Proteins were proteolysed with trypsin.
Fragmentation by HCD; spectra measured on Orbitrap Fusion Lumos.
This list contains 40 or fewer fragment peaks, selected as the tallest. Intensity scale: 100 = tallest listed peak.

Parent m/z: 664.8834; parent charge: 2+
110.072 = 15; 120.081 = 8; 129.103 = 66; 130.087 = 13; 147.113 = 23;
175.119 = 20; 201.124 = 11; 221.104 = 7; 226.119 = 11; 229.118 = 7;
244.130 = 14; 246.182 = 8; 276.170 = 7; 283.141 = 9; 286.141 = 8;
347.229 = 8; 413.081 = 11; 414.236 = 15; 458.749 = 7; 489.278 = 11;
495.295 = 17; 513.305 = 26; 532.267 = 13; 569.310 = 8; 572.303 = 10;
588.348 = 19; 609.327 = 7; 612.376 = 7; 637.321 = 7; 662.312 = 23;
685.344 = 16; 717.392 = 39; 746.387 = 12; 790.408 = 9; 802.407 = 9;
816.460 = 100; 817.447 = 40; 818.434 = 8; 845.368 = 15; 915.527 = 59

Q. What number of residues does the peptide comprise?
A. The peptide is 12 residues long.

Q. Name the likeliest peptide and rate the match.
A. LGDKVVEVSNLR (99%)

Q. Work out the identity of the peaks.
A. y1 at 175.12; internal VE-CO at 201.12; internal VE at 229.12; internal DK at 244.13; b3 at 286.14; b4 at 414.24; y4 at 489.28; b5-H2O at 495.30; b5 at 513.31; b11-NH3++ at 569.31; y5 at 588.35; b6 at 612.38; y6 at 717.39; y7 at 816.46; y8 at 915.53

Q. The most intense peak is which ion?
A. m/z 816.460 is y7: the last 7 residues (VEVSNLR), charge 1+.

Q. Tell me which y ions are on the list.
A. y1, y4, y5, y6, y7 and y8.

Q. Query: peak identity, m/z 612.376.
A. At m/z 612.376 the ion is b6, which denotes the first 6 residues (LGDKVV), charge 1+.

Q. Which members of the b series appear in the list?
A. b3, b4, b5 and b6.